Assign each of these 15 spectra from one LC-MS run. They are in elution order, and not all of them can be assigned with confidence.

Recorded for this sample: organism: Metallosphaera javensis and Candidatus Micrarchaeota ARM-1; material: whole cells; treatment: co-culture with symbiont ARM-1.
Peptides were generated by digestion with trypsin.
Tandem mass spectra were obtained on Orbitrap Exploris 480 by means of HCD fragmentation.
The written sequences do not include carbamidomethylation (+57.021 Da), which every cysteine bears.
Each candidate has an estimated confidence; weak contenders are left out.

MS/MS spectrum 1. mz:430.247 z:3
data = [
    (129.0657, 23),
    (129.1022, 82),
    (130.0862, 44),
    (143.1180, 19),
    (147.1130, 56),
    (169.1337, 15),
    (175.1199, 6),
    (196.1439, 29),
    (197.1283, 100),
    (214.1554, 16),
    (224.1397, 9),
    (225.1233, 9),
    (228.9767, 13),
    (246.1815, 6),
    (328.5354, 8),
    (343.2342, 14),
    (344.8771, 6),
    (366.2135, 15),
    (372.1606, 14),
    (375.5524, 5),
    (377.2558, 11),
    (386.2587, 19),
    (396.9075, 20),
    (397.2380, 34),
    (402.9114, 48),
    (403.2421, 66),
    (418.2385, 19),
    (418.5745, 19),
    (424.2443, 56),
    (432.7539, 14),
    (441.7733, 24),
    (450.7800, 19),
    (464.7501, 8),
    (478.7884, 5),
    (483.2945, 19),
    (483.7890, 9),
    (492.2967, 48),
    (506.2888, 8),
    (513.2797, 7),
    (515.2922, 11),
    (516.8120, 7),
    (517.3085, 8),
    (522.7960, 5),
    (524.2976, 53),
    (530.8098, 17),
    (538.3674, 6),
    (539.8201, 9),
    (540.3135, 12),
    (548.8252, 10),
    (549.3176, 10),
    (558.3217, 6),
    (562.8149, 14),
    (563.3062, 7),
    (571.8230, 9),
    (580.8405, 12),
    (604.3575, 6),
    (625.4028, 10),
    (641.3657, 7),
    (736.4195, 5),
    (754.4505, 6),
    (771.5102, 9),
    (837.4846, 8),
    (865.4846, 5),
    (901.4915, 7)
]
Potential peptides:
  QIM(ox)ESAK(me)KPVK (prob. 0.45)
  QIM(ox)ESAKK(me)PVK (prob. 0.45)
Measured neutral mass: 1287.719 Da
Fragment matches under the best match:
mz,ion
129.10,y1-H2O
147.11,y1
424.24,precursor-H2O+++
524.30,y9++
492.30,y9-CH4SO++
130.09,y1-NH3
441.77,y8-H2O++
386.26,y7++
450.78,y8++
214.16,a2
562.81,b10-H2O++
372.16,b3-NH3
343.23,y3
580.84,y10++
377.26,y7-H2O++
515.29,y9-H2O++
771.51,y7
224.14,b2-H2O
225.12,b2-NH3
464.75,b8-H2O++
563.31,b10-NH3++
513.28,b9-H2O++
246.18,y2

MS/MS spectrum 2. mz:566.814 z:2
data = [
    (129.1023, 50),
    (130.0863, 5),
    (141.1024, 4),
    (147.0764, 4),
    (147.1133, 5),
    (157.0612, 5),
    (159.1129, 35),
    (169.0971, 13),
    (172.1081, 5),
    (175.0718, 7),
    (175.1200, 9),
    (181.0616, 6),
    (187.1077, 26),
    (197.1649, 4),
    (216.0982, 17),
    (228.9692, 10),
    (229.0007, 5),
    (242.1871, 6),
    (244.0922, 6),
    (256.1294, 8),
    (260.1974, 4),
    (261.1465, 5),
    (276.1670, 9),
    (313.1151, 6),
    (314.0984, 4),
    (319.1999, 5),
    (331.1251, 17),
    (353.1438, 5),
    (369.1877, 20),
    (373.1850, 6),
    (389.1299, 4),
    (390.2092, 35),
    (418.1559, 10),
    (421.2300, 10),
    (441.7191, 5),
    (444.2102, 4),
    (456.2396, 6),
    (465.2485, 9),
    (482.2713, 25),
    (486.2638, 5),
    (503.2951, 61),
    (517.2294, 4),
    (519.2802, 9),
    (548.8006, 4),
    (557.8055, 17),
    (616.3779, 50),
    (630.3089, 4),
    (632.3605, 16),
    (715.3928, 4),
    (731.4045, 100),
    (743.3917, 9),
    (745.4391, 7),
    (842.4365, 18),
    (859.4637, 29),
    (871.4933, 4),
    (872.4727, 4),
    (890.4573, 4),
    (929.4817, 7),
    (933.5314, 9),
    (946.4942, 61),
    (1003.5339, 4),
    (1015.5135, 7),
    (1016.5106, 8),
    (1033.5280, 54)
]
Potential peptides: unidentified
Measured neutral mass: 1131.613 Da

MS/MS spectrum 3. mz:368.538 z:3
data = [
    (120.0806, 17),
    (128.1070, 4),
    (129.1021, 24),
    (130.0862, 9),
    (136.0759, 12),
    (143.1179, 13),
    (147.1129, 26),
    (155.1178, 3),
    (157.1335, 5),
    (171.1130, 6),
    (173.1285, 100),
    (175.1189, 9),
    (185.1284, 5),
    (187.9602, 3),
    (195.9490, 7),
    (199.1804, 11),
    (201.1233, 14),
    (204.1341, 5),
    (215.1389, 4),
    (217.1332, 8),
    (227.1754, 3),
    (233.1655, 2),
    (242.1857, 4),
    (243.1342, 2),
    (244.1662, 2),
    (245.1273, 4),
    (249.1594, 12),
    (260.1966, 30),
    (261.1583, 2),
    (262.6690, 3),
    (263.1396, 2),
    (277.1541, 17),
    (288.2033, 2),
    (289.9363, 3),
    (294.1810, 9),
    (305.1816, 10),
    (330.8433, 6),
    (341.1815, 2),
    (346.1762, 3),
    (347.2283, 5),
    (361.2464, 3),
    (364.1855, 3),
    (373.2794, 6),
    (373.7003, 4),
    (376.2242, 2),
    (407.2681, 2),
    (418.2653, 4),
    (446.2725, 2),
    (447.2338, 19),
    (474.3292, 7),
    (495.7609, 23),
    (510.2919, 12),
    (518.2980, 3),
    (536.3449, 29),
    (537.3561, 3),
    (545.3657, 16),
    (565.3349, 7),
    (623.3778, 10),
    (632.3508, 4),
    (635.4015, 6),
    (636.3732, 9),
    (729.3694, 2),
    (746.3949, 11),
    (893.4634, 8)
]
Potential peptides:
  IPFNWK(me)ER (prob. 0.65)
  IPFNWKE(me)R (prob. 0.20)
Measured neutral mass: 1102.592 Da
Fragment matches under the best match:
mz,ion
495.76,y7++
447.23,y6++
120.08,imm(F)
746.39,y5
175.12,y1
893.46,y6
330.84,y7+++
373.70,y5++
632.35,y4
729.37,y5-NH3
446.27,y3

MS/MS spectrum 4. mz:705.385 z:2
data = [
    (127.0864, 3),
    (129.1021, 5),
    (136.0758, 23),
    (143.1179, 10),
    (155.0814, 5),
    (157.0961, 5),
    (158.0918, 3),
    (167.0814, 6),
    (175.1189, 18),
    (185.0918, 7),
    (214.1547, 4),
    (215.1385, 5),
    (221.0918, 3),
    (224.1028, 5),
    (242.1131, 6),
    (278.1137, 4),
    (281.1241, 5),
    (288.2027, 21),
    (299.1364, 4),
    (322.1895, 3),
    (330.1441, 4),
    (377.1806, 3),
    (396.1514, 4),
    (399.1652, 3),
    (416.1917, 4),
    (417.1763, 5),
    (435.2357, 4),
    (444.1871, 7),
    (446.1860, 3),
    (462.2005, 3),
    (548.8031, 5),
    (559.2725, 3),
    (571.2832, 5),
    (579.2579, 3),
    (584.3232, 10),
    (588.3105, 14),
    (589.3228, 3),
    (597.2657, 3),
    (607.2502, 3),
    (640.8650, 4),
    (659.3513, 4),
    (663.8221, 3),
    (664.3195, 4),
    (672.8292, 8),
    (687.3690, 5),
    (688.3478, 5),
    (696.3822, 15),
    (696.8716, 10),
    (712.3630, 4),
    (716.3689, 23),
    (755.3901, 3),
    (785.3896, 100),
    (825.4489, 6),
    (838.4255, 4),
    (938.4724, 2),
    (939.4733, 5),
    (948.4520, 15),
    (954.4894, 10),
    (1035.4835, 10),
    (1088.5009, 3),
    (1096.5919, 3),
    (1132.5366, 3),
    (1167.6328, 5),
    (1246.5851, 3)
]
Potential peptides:
  EIAK(me)ELSLSYSR (prob. 0.90)
Modifications: methylation on K4 | Molecular formula: C62H104N16O21 | Monoisotopic mass: 1408.7562 Da | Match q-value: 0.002 | Measured neutral mass: 1408.755 Da
Fragment matches:
mz,ion
136.08,imm(Y)
175.12,y1
696.38,precursor-H2O++
584.32,y10++
696.87,precursor-NH3++
954.49,y8
825.45,y7
215.14,a2
548.80,y9++
1167.63,y10
712.36,y6
640.87,y11++
158.09,y1-NH3
1096.59,y9

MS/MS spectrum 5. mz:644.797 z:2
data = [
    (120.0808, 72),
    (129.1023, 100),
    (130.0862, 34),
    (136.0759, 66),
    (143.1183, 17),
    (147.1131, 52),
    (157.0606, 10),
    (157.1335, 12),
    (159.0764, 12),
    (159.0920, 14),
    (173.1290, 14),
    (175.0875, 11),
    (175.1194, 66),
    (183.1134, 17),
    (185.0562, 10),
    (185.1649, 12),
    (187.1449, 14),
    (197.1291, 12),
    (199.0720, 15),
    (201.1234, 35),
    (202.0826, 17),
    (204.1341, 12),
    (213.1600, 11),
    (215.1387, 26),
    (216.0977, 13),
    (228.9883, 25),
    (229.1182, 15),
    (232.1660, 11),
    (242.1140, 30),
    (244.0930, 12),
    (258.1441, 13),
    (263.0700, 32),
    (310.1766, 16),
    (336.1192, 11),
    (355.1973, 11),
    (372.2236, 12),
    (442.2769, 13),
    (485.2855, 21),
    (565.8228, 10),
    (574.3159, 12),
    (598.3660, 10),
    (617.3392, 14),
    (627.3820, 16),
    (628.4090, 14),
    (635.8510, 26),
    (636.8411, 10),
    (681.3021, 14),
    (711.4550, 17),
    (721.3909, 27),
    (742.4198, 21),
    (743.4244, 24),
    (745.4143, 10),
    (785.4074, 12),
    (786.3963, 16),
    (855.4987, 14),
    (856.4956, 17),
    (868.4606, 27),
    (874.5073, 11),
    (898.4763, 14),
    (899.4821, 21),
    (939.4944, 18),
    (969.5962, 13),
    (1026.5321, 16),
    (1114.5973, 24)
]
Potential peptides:
  M(ox)DSAFFNE(me)VAK (prob. 0.50)
Measured neutral mass: 1287.579 Da
Fragment matches:
mz,ion
129.10,y1-H2O
120.08,imm(F)
147.11,y1
201.12,y2-NH3
130.09,y1-NH3
263.07,b2
721.39,y6
868.46,y7
939.49,y8
1026.53,y9
199.07,b2-CH4SO
574.32,y5

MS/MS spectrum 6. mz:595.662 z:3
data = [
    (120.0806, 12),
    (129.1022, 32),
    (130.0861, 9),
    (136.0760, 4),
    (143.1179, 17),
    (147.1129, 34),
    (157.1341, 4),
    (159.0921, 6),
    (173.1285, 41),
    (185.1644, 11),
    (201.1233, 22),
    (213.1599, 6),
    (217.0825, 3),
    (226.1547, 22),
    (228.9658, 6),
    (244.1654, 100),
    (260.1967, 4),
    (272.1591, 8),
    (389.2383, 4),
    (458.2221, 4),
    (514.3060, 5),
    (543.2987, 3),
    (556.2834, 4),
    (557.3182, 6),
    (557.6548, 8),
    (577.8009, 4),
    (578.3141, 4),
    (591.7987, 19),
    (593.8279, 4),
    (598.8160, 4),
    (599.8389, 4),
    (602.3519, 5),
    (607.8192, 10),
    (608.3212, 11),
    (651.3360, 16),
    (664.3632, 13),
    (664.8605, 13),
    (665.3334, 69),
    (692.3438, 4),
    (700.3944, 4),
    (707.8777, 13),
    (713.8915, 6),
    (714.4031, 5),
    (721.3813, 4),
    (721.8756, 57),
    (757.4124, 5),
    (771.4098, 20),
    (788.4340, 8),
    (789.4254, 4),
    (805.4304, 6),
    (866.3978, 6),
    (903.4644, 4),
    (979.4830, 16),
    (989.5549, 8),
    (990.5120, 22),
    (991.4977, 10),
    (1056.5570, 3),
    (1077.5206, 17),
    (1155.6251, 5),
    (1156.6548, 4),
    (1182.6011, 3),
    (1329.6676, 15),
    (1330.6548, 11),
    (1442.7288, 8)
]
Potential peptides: no peptide assigned
Measured neutral mass: 1783.964 Da

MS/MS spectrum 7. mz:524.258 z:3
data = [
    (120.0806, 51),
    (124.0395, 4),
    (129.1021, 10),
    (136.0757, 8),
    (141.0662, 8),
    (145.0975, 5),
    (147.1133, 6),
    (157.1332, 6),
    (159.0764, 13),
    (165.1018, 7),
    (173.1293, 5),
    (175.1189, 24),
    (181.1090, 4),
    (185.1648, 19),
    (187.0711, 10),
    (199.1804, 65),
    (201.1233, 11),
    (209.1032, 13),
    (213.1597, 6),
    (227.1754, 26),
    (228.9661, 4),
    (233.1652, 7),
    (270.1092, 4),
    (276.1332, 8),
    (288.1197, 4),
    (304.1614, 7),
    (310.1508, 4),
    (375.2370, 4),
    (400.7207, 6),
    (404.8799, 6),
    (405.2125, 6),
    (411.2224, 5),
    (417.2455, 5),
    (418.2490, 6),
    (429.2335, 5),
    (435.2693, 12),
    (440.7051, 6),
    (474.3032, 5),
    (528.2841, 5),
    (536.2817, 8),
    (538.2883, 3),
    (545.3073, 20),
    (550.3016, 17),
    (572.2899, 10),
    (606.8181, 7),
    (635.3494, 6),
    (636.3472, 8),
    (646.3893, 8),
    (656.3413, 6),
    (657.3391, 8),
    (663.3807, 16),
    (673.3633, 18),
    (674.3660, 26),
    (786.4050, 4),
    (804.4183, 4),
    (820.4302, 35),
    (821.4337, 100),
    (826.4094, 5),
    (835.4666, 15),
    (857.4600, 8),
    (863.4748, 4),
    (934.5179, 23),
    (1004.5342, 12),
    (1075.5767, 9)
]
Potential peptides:
  GETAHAFGHLDFIR (prob. 0.90)
Modifications: none | Molecular formula: C71H103N21O20 | Monoisotopic mass: 1569.7688 Da | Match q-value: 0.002 | Measured neutral mass: 1569.752 Da
Fragment matches:
mz,ion
120.08,imm(F)
175.12,y1
550.30,y4
663.38,y5
159.08,a2
435.27,y3
1004.53,y8
187.07,b2
1075.58,y9
276.13,AFG internal
857.46,y7
606.82,y10++
400.72,y6++
418.25,y3-NH3
429.23,y7++
270.11,b3-H2O
310.15,TAH internal
288.12,b3
538.29,y9++

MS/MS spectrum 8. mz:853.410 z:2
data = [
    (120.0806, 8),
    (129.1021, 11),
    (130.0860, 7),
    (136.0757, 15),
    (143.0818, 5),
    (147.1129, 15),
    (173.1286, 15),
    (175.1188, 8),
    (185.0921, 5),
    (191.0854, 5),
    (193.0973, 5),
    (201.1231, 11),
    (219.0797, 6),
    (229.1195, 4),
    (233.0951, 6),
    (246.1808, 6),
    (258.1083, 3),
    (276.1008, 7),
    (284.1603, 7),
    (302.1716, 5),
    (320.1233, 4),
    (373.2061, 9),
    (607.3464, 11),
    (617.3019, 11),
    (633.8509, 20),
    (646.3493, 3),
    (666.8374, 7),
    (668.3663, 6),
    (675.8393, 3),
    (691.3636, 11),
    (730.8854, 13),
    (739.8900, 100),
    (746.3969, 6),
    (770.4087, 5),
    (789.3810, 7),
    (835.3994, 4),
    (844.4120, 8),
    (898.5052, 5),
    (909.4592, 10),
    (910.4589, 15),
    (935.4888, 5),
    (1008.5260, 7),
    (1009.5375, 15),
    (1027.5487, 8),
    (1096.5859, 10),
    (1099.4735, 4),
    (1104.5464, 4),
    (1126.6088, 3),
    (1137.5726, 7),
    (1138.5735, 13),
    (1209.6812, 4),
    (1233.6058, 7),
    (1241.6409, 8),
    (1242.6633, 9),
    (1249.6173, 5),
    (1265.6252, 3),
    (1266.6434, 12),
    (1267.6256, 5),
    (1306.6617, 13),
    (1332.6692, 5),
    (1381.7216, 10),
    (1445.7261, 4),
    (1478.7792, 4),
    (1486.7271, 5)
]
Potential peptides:
  EMGFN(deam)VEKYPYSIK (prob. 0.98)
Modifications: deamidation on N5 | Molecular formula: C79H116N16O24S | Monoisotopic mass: 1704.8069 Da | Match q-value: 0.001 | Measured neutral mass: 1704.805 Da
Fragment matches:
mz,ion
136.08,imm(Y)
147.11,y1
1009.54,y8-H2O
607.35,y5
129.10,y1-H2O
120.08,imm(F)
1027.55,y8
844.41,precursor-H2O++
1241.64,y10
130.09,y1-NH3
233.10,a2
770.41,y6
898.51,y7
1445.73,y12
320.12,GFN(deam) internal
1099.47,b9
1126.61,y9

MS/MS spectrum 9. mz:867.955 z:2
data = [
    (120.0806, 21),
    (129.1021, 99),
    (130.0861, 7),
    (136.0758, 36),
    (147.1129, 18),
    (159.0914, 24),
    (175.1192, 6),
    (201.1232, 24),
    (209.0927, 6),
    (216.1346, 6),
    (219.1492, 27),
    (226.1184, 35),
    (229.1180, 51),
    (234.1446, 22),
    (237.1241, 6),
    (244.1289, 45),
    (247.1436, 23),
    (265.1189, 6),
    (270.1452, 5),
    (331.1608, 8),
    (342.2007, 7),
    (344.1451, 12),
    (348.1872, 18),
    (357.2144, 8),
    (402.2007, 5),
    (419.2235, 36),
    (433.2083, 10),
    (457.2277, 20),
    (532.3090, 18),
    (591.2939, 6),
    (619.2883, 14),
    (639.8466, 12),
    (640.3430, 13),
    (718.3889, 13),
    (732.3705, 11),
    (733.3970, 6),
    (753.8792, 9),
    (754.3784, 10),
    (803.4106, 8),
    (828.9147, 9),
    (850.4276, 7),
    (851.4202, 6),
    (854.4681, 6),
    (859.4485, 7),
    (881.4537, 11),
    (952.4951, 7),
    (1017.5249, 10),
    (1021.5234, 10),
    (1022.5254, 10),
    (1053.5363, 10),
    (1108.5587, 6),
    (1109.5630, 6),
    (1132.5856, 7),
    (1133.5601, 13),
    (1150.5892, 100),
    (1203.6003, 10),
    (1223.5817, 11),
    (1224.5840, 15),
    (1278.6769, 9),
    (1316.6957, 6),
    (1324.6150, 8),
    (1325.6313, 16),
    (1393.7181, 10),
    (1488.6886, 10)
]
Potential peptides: no peptide assigned
Measured neutral mass: 1733.895 Da

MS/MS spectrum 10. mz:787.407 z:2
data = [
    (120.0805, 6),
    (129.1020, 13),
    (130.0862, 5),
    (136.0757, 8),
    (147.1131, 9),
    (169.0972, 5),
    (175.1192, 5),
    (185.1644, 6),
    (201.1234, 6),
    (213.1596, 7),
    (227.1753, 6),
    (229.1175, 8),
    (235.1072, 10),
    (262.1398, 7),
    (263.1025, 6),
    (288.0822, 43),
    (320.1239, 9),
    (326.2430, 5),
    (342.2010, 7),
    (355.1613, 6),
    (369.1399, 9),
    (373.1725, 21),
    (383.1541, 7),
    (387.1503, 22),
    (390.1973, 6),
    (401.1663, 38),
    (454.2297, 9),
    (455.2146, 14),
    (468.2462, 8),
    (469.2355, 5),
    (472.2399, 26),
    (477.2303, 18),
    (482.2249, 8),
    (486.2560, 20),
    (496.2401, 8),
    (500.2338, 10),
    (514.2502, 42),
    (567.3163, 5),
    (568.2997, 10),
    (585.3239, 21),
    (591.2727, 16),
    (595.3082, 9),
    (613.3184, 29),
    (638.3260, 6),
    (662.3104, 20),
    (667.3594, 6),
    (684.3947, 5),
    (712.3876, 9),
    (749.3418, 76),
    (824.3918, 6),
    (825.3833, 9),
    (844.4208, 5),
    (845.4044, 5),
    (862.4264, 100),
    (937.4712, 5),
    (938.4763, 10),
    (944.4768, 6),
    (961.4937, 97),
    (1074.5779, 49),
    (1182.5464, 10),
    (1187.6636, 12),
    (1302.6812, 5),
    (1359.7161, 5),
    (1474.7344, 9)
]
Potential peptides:
  VN(deam)GDLLVISANSQDK (prob. 0.99)
Modifications: deamidation on N2 | Molecular formula: C66H112N18O26 | Monoisotopic mass: 1572.7995 Da | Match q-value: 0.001 | Measured neutral mass: 1572.799 Da
Fragment matches:
mz,ion
862.43,y8
961.49,y9
749.34,y7
1074.58,y10
288.08,N(deam)GD internal
401.17,N(deam)GDL internal
613.32,b6
472.24,a5
387.15,b4
585.32,y11-H2O++
373.17,y3-NH3
662.31,y6
477.23,y4
591.27,y5
129.10,y1-H2O
1187.66,y11
500.23,b5
1474.73,y14
147.11,y1
369.14,b4-H2O
595.31,b6-H2O
712.39,b7
229.12,DL internal
482.22,b5-H2O
262.14,y2
342.20,DLL internal
213.16,LV internal
227.18,LL internal
390.20,y3
201.12,IS internal
185.16,LV-CO internal
845.40,y8-NH3
844.42,y8-H2O
1359.72,y13
130.09,y1-NH3
326.24,LLV internal
684.39,a7
1302.68,y12

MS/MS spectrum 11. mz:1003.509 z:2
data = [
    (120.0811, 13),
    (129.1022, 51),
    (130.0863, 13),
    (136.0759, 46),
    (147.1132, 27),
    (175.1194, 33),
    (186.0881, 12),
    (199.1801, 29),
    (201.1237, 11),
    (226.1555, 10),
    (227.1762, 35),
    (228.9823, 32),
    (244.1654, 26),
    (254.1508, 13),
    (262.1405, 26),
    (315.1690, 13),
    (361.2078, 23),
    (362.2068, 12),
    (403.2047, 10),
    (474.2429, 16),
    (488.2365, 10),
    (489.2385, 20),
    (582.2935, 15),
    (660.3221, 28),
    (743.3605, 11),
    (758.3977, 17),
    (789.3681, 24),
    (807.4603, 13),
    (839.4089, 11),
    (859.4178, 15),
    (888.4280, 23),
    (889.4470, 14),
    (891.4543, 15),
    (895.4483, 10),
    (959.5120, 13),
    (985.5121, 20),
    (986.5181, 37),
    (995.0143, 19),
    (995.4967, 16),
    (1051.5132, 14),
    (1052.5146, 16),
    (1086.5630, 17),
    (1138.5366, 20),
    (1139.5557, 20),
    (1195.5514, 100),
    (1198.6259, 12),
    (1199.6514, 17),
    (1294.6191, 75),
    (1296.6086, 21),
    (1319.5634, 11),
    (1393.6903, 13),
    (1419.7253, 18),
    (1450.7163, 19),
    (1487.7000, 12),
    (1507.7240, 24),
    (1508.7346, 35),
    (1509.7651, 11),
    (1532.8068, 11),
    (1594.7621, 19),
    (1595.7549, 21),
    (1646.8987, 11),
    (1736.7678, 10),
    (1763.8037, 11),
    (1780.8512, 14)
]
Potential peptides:
  ILANSGGVVGSYVEWANNR (prob. 0.99)
Modifications: none | Molecular formula: C88H136N26O28 | Monoisotopic mass: 2005.0017 Da | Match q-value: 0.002 | Measured neutral mass: 2005.003 Da
Fragment matches:
mz,ion
1195.55,y10
1294.62,y11
136.08,imm(Y)
227.18,b2
1508.73,y14 isotope
175.12,y1
199.18,a2
660.32,y5
1507.72,y14
789.37,y6
888.43,y7
1595.75,y15 isotope
1138.54,y9
1450.72,y13
1594.76,y15
1199.65,b13-H2O
474.24,y4
1393.69,y12
186.09,AN internal
403.20,y3

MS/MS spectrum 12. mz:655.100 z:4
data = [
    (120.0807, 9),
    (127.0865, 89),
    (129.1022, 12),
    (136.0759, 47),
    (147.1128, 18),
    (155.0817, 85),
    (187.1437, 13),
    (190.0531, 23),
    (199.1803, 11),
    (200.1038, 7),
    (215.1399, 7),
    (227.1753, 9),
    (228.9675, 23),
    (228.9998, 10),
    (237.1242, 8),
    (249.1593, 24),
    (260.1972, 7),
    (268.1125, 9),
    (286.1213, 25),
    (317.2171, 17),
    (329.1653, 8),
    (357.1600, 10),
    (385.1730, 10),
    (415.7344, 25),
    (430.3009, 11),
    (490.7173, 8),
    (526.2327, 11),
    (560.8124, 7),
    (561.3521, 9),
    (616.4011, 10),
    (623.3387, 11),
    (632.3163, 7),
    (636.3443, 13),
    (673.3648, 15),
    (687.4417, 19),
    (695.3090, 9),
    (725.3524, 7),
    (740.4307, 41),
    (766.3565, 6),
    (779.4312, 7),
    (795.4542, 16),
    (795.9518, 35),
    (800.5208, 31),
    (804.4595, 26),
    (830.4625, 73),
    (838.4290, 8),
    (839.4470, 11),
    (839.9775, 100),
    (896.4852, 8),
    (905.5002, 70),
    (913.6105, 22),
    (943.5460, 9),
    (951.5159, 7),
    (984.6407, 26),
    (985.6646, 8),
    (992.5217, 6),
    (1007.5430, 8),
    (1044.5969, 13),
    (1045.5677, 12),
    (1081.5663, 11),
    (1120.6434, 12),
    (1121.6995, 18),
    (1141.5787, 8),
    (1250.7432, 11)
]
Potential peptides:
  YIELHGLTMTLSDVTIPE(me)EATK(me)K (prob. 0.15)
  YIELHGLTMTLSDVTIPEE(me)ATK(me)K (prob. 0.15)
  YIELHGLTMTLSDVTIPE(me)E(me)ATKK (prob. 0.05)
Measured neutral mass: 2616.371 Da
Fragment matches under the best match:
mz,ion
830.46,y7
136.08,imm(Y)
415.73,y7++
249.16,a2
147.11,y1
673.36,y12++
1044.60,y9
129.10,y1-H2O
943.55,y8
1141.58,b10-H2O

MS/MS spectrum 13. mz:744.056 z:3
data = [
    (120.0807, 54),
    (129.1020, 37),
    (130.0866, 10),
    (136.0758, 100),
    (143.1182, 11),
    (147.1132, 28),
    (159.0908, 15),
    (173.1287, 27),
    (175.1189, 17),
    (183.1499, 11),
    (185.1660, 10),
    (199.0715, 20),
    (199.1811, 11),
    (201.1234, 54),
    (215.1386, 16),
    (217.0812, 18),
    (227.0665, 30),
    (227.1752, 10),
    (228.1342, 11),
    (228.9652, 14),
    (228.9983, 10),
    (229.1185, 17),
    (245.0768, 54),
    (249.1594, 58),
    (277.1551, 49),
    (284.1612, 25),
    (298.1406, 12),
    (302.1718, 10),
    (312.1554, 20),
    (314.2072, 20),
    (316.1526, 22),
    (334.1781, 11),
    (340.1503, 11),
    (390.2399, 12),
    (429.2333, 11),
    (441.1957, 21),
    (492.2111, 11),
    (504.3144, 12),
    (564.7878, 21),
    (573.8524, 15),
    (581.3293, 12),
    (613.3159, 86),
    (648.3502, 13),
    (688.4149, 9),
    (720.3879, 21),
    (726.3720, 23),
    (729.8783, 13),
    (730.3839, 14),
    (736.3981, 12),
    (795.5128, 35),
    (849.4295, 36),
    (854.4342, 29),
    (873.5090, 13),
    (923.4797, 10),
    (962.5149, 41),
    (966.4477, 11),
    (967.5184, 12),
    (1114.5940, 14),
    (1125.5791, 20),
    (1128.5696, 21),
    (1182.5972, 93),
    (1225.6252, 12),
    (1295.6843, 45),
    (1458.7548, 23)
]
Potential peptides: unassigned
Measured neutral mass: 2229.146 Da

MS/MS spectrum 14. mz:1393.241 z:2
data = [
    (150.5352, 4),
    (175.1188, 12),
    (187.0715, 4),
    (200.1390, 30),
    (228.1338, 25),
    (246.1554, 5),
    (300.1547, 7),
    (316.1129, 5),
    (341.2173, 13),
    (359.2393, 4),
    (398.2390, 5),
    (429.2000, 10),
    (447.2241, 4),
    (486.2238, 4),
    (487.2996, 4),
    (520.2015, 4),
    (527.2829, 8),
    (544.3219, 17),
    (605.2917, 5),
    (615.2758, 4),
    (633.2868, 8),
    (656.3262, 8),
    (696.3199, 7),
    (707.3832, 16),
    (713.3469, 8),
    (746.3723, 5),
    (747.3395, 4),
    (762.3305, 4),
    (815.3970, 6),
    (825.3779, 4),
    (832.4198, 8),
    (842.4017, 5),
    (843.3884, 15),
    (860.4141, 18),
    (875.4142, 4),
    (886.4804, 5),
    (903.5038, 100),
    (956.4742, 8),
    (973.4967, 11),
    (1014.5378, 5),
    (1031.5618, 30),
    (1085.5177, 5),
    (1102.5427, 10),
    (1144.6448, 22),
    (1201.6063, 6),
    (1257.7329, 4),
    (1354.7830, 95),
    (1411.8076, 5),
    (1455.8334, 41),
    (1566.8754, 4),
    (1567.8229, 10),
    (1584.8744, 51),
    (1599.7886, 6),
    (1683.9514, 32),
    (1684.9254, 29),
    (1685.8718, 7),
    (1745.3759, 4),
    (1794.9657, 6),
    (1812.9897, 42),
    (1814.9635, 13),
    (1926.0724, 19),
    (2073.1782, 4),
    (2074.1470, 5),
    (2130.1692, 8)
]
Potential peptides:
  NILGEEGFIEVETPILQPVYGGALAR (prob. 0.99)
Modifications: none | Molecular formula: C127H201N31O39 | Monoisotopic mass: 2784.4698 Da | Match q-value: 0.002 | Measured neutral mass: 2784.467 Da
Fragment matches:
mz,ion
903.50,y9
1354.78,y13
1584.87,y15
1812.99,y17
1455.83,y14
1683.95,y16
200.14,a2
1031.56,y10
228.13,b2
1144.64,y11
1926.07,y18
860.41,b8
544.32,y6
707.38,y7
843.39,b8-NH3
341.22,b3
175.12,y1
973.50,b9
429.20,LGEE internal
1102.54,b10
832.42,a8
656.33,b6
527.28,b5
956.47,b9-NH3
713.35,b7
2130.17,y20
300.15,LGE internal
696.32,b7-NH3
1201.61,b11
1794.97,y17-H2O
398.24,b4
1014.54,y10-NH3
316.11,GEE internal
1085.52,b10-NH3
842.40,b8-H2O
886.48,y9-NH3
246.16,y2
187.07,GE internal
1566.88,y15-H2O
487.30,y5
359.24,y3
447.22,EGFI internal
1257.73,y12

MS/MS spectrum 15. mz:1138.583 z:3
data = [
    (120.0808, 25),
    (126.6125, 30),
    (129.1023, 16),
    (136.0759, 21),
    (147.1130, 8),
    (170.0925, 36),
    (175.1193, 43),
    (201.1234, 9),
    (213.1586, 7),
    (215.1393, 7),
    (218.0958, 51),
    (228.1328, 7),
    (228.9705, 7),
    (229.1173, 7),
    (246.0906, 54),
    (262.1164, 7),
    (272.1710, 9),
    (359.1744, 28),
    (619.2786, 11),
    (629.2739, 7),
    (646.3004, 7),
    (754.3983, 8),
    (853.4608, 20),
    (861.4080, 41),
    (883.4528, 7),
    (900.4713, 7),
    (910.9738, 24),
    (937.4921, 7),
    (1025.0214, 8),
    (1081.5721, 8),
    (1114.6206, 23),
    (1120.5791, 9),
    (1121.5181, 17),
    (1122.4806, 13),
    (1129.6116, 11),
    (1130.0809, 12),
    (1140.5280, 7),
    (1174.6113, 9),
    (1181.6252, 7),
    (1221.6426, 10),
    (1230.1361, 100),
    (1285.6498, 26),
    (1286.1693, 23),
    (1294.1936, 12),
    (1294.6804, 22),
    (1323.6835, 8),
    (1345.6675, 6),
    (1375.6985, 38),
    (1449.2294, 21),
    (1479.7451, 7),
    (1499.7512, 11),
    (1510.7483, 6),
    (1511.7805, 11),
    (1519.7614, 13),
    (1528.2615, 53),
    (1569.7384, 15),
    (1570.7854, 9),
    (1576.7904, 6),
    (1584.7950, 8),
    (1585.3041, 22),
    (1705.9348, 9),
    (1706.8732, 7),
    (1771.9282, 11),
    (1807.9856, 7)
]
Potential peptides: unassigned
Measured neutral mass: 3412.727 Da